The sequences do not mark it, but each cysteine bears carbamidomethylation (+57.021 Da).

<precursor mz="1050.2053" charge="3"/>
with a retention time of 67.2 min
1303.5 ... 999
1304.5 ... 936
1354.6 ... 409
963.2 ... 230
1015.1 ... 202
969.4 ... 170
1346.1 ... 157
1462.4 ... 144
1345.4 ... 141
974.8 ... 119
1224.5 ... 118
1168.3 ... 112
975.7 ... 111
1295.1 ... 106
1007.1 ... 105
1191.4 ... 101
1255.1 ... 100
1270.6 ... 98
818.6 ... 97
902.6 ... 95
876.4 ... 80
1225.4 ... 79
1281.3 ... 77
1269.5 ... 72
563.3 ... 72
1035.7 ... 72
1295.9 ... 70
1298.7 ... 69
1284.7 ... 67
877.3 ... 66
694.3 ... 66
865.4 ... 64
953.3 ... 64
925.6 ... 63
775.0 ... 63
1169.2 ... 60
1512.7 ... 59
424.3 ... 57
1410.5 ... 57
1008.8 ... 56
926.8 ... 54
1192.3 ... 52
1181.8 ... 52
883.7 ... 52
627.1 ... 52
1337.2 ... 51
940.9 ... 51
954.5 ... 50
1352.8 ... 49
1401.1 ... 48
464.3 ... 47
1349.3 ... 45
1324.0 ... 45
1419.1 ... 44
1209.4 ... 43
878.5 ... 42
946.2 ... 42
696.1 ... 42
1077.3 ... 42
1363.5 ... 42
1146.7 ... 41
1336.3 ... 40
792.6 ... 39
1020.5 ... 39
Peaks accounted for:
563.3 y5+
694.3 y6+
1168.3 y10+
1269.5 y11+
1512.7 y13+
1020.5 y17++
1255.1 y21++
1303.5 y22++
1354.6 y23++
974.8 y25+++
1224.5 b11+
876.4 b15++
865.4 b8-NH3+
963.2 y16++ or b25+++
1295.1 y22-NH3++ or y22-H2O++
1345.4 y23-H2O++ or y23-NH3++
1169.2 y10+ 13C
1225.4 b11+ 13C
Peptide: LLSKTPELNLDQFHDKTPYTIMFGPDK, probability 0.99
Error: -0.3 ppm
Intensity explained: 42%
Bonds covered: 12 of 26
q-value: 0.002
Protein match: Calnexin (CANX, P27824)
Location: 167-193
Measured neutral mass: 3147.594 Da
Stretches of unproven order: S3-K4, E7-L10, Q12-H14, P18-I21, F23-K27

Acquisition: Species: Homo sapiens. Recorded for this sample: material: cultured cells; health: colorectal cancer; mixed cell lines: SW480 (non-metastatic) and SW620 (metastatic). The proteins underwent trypsin digestion. Analysis was carried out on LTQ Orbitrap Velos. Low-resolution MS/MS; allow 0.5 m/z on fragment masses.